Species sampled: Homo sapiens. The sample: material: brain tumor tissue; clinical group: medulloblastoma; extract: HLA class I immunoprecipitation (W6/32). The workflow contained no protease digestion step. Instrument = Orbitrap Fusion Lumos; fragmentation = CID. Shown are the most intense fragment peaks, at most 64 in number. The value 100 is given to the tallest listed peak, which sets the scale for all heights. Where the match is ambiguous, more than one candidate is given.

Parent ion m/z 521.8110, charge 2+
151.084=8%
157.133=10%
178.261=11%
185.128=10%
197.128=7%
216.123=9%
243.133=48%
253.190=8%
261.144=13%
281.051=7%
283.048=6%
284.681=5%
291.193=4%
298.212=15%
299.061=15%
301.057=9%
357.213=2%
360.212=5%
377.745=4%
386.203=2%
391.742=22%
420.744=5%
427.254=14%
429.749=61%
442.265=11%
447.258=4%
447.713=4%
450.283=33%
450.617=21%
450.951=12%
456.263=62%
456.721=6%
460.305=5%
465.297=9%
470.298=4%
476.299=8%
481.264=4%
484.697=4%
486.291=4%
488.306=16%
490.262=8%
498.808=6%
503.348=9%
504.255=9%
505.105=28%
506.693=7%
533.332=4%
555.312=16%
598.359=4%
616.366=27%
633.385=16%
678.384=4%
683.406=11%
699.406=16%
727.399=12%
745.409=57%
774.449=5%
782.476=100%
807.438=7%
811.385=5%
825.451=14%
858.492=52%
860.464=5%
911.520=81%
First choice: ALIEQKVEL (0.99)
Modified residues: none; Precursor error: +0.4 ppm; Matched intensity: 65%; Cleavages seen: 8 of 8; Protein match: RILP-like protein 1 (RILPL1, Q5EBL4); Residues: 221-229; Taxon: Homo sapiens; Neutral mass: 1041.607 Da
Fragment ions:
151.084=8% "unknown"
157.133=10% "a2"
178.261=11% "unknown"
185.128=10% "b2"
197.128=7% "unknown"
216.123=9% "unknown"
243.133=48% "y2-H2O"
253.190=8% "unknown"
261.144=13% "y2"
281.051=7% "unknown"
283.048=6% "unknown"
284.681=5% "unknown"
291.193=4% "unknown"
298.212=15% "b3"
299.061=15% "unknown"
301.057=9% "unknown"
357.213=2% "internal-KVE"
360.212=5% "y3"
377.745=4% "unknown"
386.203=2% "internal-EQK"
391.742=22% "b7++"
420.744=5% "y7-H2O++"
427.254=14% "b4"
429.749=61% "y7++"
442.265=11% "unknown"
447.258=4% "b8-H2O++"
447.713=4% "unknown"
450.283=33% "unknown"
450.617=21% "unknown"
450.951=12% "unknown"
456.263=62% "b8++"
456.721=6% "unknown"
460.305=5% "unknown"
465.297=9% "unknown"
470.298=4% "y4-H2O"
476.299=8% "unknown"
481.264=4% "unknown"
484.697=4% "unknown"
486.291=4% "y8++"
488.306=16% "y4"
490.262=8% "unknown"
498.808=6% "unknown"
503.348=9% "unknown"
504.255=9% "unknown"
505.105=28% "unknown"
506.693=7% "unknown"
533.332=4% "unknown"
555.312=16% "b5"
598.359=4% "y5-H2O"
616.366=27% "y5"
633.385=16% "unknown"
678.384=4% "unknown"
683.406=11% "b6"
699.406=16% "unknown"
727.399=12% "y6-H2O"
745.409=57% "y6"
774.449=5% "unknown"
782.476=100% "b7"
807.438=7% "unknown"
811.385=5% "unknown"
825.451=14% "unknown"
858.492=52% "y7"
860.464=5% "unknown"
911.520=81% "b8"